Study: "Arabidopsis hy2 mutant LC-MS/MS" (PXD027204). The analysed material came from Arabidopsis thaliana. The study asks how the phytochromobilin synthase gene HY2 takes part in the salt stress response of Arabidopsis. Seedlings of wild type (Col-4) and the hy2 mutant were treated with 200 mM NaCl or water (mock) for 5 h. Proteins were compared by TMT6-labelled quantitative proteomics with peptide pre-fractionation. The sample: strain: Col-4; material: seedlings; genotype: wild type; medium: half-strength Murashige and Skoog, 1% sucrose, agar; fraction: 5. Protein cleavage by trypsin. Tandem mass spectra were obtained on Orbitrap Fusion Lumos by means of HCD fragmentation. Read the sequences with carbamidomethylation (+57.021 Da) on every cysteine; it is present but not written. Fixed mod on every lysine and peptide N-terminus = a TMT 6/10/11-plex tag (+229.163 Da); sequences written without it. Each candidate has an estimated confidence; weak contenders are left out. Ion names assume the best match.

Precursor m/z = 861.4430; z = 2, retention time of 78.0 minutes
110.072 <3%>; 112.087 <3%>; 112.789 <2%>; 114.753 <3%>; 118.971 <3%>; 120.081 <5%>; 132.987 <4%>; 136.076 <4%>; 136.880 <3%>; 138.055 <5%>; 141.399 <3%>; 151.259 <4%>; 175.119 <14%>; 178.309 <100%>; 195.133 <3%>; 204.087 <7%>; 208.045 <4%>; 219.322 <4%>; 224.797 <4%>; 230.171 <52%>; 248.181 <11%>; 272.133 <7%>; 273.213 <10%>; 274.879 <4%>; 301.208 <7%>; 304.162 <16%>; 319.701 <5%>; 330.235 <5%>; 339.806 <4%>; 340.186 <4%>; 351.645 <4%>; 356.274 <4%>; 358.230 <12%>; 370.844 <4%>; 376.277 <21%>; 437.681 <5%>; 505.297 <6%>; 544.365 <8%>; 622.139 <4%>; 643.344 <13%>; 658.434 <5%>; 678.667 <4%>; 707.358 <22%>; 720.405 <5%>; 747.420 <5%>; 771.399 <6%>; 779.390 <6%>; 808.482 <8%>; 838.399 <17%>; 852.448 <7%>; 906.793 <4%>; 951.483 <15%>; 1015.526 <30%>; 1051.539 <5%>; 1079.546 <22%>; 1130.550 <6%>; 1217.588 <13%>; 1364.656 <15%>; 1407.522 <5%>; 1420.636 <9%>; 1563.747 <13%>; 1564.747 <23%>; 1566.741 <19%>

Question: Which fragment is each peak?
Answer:
112.087 imm. R-NH3
120.081 imm. F
175.119 y1
230.171 intact tag
304.162 y2
330.235 a1
340.186 int PIE
358.230 b1
505.297 b2
643.344 y5
707.358 b4
771.399 y6
838.399 b5
951.483 b6
1015.526 y8
1079.546 b7
1130.550 y9
1217.588 y10
1364.656 y11

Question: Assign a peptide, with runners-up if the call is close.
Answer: QFSDMIQPIEER [0.99]